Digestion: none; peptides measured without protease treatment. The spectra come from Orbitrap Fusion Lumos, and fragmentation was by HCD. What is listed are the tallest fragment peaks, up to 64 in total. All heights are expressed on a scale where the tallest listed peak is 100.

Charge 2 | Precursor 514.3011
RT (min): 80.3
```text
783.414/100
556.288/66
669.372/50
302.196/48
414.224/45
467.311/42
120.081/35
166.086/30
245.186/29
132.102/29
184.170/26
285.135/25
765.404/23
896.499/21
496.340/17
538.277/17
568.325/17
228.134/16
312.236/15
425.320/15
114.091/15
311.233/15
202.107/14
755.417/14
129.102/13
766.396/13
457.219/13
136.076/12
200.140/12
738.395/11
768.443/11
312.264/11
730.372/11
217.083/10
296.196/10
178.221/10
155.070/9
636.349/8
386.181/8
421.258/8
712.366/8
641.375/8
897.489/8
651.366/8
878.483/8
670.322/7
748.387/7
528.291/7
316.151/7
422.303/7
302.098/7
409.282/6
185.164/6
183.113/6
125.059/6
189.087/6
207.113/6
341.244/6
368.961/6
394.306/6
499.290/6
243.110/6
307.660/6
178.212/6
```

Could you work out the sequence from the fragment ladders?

Precursor: m/z 514.3011; charge: 2+; neutral mass: 1026.588 Da.

b series from the N-terminal end, starting value H+ (1.007):
b2 285.135: +284.128 = maybe F + H; order not shown
b3 386.181: +101.046 = T
b4 457.219: +71.038 = A
b5 556.288: +99.069 = V
b6 669.372: +113.084 = L/I
b7 783.414: +114.042 = N
b8 896.499: +113.085 = L/I
Between the last b ion and the whole peptide (MH+ - H2O): 113.09 = L/I

Putting the steps together: (284.128 Da)TAVLNLL. This is not a full sequence. I and L are not distinguished.

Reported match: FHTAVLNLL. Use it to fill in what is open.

284.128 Da is FH, whose residues add up to 284.127.
Whole peptide: calculated 1026.586 Da, measured 1026.588.

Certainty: firm, 99%
Peak assignments: 114.091 y1-H2O, 120.081 F immonium, 132.102 y1, 200.140 LN-CO internal, 228.134 LN internal, 245.186 y2, 285.135 b2, 386.181 b3, 457.219 b4, 528.291 a5, 538.277 b5-H2O, 556.288 b5, 641.375 a6, 651.366 b6-H2O, 669.372 b6, 755.417 a7, 765.404 b7-H2O, 783.414 b7, 878.483 b8-H2O, 896.499 b8
Probable second peptide in the scan: EESLFRVF/2 at m/z 513.77, with 166.086 y1, 421.258 y3, 568.325 y4, 768.443 y6, 897.489 y7